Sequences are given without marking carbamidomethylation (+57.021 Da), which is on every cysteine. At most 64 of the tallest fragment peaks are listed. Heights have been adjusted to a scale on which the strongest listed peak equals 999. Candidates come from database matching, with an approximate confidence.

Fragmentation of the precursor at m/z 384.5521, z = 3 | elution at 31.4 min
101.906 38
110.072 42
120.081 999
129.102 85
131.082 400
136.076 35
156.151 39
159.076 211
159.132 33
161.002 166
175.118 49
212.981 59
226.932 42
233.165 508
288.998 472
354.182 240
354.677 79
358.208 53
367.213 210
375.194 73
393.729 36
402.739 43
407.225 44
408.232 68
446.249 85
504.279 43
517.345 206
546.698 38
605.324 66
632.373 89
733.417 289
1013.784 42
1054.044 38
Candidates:
1. FISATDTIRK [0.99]
Mods: none
Elemental formula: C51H86N14O16
Precursor mass error: -0.1 ppm
Cleavages seen: 4 of 9
Protein match: Vacuolar protein sorting-associated protein 51 homolog (VPS51, Q9UID3)
Species: Homo sapiens
Residues whose order the peaks leave open: F1-I2, S3-A4, T7-K10
Assignments: imm(F) 120.081, a2 233.165, int(SA-CO) 131.082, y6 733.417, int(SA) 159.076, y6^2 367.213, y4 517.345, y5 632.373, y8^2 446.249, y1-H2O 129.102, y6-H2O^2 358.208, y7-H2O^2 393.729

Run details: Organism: Homo sapiens. The sample: run type: fraction series; material: kidney cortex biopsy, pooled; fraction: gel slice 09. For digestion, trypsin was used. The instrument was Q Exactive HF.